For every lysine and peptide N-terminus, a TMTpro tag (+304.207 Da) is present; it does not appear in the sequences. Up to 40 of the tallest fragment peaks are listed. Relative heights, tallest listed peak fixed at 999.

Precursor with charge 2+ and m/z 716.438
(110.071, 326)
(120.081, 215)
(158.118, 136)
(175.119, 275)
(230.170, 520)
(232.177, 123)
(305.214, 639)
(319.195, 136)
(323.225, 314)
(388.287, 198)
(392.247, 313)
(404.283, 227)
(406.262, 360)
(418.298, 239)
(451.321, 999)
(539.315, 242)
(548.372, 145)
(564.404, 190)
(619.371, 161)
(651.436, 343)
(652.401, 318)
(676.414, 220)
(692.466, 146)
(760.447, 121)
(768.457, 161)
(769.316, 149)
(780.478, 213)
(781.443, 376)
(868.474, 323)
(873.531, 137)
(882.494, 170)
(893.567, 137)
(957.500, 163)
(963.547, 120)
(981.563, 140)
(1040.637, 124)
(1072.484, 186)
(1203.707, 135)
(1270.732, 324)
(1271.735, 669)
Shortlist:
#1 SFLESLK - 99%
Formula: C54[13C]14H112N10[15N]4O18 | Theoretical neutral mass: 1430.8630 Da | Bonds covered: 6 of 6 | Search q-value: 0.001 | Order not fixed by the main ion series: none
Peak assignments:
451.321	y1 +K
564.404	y2 +L
651.436	y3 +S
780.478	y4 +E
893.567	y5 +L
1040.637	y6 +F
392.247	b1 +S
539.315	b2 +F
652.401	b3 +L
781.443	b4 +E
868.474	b5 +S
981.563	b6 +L
963.547	b6-H2O
120.081	imm. F
305.214	whole tag

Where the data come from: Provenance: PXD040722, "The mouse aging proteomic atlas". Species: Mus musculus. Experimental condition: strain: C57BL/6J; genotype: wild type; mixed in run: ages 6, 15, 24 and 30 months. Proteins were cut into peptides with trypsin. MS instrument: Orbitrap Fusion Lumos.